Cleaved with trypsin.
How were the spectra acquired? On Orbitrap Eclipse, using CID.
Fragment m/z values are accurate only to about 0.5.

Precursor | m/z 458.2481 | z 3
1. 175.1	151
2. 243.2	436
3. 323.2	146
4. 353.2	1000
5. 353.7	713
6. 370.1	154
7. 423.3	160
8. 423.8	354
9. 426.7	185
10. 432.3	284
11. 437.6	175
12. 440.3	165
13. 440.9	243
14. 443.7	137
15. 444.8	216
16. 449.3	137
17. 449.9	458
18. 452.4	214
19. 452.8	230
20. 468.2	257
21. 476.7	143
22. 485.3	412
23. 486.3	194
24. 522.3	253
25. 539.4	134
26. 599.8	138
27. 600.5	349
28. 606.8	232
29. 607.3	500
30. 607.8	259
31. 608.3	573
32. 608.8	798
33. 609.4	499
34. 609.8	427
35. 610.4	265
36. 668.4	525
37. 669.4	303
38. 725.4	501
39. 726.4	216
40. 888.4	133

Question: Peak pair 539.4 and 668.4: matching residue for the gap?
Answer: Taking the difference yields 129.0, in agreement with glutamate (E), residue mass 129.0.

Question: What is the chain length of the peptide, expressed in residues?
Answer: The peptide has 9 residues.

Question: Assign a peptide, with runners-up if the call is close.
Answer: [TMTpro]-YAEGYPGRR (confidence 99%)

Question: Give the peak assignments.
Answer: 175.1 is y1, 243.2 is y4^2, 353.2 is y6^2, 440.3 is a1, 452.4 is precursor-H2O^3, 468.2 is b1, 485.3 is y4, 539.4 is b2, 599.8 is b8^2, 668.4 is b3, 669.4 is b3+i, 725.4 is b4, 726.4 is b4+i, 888.4 is b5